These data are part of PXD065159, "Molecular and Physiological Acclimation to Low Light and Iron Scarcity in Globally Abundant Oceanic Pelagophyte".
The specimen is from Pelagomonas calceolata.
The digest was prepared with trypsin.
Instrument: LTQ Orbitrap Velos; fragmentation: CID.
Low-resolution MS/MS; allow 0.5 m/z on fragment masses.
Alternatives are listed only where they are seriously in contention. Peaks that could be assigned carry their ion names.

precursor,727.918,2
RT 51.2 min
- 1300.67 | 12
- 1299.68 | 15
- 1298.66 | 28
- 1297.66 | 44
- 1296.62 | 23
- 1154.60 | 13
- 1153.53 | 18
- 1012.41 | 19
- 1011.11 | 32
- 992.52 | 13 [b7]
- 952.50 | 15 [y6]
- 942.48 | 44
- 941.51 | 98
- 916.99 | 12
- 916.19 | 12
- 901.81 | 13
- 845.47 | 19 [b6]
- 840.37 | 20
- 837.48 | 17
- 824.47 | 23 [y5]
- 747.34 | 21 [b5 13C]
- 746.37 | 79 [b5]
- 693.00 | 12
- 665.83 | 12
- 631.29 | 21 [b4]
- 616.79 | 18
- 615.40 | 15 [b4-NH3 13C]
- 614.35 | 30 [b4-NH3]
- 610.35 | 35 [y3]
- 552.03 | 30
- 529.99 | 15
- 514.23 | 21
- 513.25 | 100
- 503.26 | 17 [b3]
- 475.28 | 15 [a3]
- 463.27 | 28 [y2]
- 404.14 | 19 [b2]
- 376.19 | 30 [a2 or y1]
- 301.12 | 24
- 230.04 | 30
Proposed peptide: [TMT6plex]-SSVQDVFSK[TMT6plex]
How sure: 99%
Alternatives: none found
Modified residues: a TMT 6/10/11-plex tag on the N-terminus and a TMT 6/10/11-plex tag on K9
Elemental formula: C59[13C]8H109N13[15N]2O20
Calculated mass: 1453.8182 Da
Share of listed intensity explained: 36%
Residues whose order the peaks leave open: S1-S2, S8-K9